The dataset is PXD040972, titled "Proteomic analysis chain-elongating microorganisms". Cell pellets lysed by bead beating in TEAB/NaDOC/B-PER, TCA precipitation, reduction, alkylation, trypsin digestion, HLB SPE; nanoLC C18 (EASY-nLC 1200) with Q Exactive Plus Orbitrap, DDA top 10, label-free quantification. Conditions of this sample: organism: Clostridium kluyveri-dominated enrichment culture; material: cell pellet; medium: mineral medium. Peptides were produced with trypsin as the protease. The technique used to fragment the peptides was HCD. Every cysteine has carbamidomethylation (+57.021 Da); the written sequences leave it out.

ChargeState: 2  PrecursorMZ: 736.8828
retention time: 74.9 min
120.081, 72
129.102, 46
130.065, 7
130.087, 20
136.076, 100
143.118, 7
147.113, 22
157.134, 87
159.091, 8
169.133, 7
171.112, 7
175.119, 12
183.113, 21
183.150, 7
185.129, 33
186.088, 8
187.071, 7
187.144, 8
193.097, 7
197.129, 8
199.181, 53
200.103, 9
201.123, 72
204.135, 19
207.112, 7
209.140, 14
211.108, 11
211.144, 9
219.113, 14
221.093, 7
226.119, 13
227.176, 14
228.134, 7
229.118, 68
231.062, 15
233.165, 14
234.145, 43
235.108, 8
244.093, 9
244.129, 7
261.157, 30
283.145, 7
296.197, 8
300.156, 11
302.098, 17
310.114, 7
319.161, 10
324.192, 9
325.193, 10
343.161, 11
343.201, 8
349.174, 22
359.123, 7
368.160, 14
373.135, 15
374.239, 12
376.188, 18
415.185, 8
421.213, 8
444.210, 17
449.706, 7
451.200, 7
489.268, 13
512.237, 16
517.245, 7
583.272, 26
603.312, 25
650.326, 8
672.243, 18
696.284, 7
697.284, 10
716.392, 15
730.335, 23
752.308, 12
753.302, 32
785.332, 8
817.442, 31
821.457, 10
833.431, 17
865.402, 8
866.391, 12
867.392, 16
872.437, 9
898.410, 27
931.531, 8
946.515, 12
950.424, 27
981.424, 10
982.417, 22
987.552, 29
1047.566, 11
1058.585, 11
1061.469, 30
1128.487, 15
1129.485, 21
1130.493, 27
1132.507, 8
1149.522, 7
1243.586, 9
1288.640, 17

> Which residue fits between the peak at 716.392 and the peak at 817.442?
The gap comes to 101.050. The residue that fits is threonine (T), residue mass 101.048.

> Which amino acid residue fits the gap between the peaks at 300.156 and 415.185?
The observed gap, 115.029, agrees with the residue mass of aspartate (D), 115.027.

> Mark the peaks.
129.10: y1-H2O
130.09: y1-NH3
147.11: y1
157.13: a2
185.13: b2
244.09: DAG internal
244.13: y2-NH3
261.16: y2
300.16: b3
302.10: N[Deamidated]DA internal
343.16: IND internal
343.20: AGLT internal
359.12: N[Deamidated]DAG internal
374.24: y3
415.19: b4
444.21: TIND internal
489.27: y4
603.31: y5
716.39: y6
817.44: y7
987.55: y9
1058.59: y10
1288.64: y12

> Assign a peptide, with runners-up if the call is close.
ALN[Deamidated]DAGLTINDINK [99%]

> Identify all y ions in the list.
y1, y2, y3, y4, y5, y6, y7, y9, y10 and y12.